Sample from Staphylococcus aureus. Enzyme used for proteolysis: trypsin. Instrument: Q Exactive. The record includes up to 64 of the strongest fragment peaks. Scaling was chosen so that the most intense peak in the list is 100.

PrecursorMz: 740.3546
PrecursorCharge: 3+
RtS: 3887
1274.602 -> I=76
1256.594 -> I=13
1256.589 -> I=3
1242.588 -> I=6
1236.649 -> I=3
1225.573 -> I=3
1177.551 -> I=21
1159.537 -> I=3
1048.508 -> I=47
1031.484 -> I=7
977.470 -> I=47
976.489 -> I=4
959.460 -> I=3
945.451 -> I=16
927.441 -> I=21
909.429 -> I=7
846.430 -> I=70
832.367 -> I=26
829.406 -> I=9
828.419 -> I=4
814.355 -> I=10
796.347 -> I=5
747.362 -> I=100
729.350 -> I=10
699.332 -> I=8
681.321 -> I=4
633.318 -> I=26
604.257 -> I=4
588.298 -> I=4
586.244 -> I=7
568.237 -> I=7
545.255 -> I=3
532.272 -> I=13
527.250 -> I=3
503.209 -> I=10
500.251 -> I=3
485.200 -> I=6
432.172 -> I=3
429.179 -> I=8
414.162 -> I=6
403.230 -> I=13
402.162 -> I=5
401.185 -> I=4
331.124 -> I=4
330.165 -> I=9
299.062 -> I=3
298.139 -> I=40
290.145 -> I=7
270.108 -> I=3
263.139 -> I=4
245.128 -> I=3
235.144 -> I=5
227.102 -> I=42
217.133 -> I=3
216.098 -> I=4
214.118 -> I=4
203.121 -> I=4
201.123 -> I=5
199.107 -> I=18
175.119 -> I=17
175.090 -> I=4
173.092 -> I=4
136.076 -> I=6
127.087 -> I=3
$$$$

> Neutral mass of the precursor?
Taking the proton mass 1.00728 off the m/z and then multiplying by 3 gives 2218.042 Da.

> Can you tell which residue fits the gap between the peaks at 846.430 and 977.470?
The gap is 131.040, which matches methionine (M), residue mass 131.040.

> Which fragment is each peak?
y1 +R at 175.119; y2 +D at 290.145; y3 +L at 403.230; y4 +E at 532.272; y5 +T at 633.318; y6 +N at 747.362; y7 +V at 846.430; y8 +M at 977.470; y9 +A at 1048.508; y10 +E at 1177.551; y11 +P at 1274.602; b2 +AT at 173.092; b4 +DN at 402.162; b5 +T at 503.209; b6 +T at 604.257; b8 +ID at 832.367; b9 +I at 945.451; b12 +PEA at 1242.588; y6-H2O at 729.350; y7-H2O at 828.419; y7-NH3 at 829.406; y8-H2O at 959.460; y9-NH3 at 1031.484; y10-H2O at 1159.537; y11-H2O at 1256.594; b3-H2O at 270.108; b5-H2O at 485.200; b6-H2O at 586.244; b7-H2O at 699.332; b8-H2O at 814.355; b9-H2O at 927.441; int PE-CO at 199.107; int VN at 214.118; int NT at 216.098; int PE at 227.102; int PEA at 298.139; int TID at 330.165; int TDN at 331.124; int PEAM at 429.179; int TDNT at 432.172

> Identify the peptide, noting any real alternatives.
ATDNTTIDIPEAMVNTELDR
Estimated confidence: 99%

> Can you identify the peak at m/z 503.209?
The annotation at m/z 503.209 is b5, which stands for the first 5 residues (ATDNT), charge 1+.

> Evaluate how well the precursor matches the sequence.
Computed m/z 740.3547, giving -0.2 ppm error.

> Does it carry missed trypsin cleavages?
Missed cleavages: none.